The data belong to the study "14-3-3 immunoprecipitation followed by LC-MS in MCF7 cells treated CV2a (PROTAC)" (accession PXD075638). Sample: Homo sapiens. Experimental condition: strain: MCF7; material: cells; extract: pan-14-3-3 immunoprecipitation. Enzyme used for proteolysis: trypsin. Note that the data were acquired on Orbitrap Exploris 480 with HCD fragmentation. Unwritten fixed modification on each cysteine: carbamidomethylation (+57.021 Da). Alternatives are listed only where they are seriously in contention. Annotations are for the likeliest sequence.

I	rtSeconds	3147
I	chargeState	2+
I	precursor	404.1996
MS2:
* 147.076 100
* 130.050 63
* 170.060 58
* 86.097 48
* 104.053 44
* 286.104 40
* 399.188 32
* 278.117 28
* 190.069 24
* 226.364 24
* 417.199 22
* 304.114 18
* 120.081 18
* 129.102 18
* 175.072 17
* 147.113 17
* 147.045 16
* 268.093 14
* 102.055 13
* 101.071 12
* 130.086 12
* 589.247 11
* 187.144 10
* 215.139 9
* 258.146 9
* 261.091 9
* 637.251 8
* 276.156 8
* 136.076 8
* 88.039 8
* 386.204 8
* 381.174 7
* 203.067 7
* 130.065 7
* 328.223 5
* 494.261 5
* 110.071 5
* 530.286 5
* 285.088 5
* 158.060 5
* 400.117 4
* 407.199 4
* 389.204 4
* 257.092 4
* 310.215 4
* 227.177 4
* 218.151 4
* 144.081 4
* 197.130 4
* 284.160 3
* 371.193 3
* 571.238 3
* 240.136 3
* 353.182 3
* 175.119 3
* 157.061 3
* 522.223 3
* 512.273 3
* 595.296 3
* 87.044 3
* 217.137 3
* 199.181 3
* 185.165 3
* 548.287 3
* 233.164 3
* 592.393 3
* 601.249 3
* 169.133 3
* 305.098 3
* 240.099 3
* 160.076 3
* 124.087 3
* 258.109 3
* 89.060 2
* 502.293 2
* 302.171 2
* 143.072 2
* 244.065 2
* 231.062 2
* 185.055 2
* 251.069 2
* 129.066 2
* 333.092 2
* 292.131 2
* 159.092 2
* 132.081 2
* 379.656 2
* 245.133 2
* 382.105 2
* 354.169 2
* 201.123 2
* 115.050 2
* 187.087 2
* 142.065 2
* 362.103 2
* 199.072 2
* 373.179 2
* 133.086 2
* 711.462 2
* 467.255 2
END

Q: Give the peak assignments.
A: 86.10: immonium L/I; 88.04: a1; 101.07: immonium Q; 104.05: immonium M; 129.07: y1-18; 130.05: y1-17; 147.08: y1; 175.07: a2; 185.06: b2-18; 187.14: int(TL-28); 197.13: int(TL-18); 199.18: int(LI-28); 203.07: b2; 215.14: int(TL); 217.14: int(IM-28); 227.18: int(LI); 245.13: int(IM); 261.09: y2-17; 278.12: y2; 284.16: int(STL-18); 286.10: b3-18; 302.17: int(STL); 304.11: b3; 310.22: int(TLI-18); 328.22: int(TLI); 389.20: a4; 399.19: b4-18; 417.20: b4; 512.27: b5-18; 530.29: b5

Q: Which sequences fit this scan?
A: DSTLIMQ - 0.95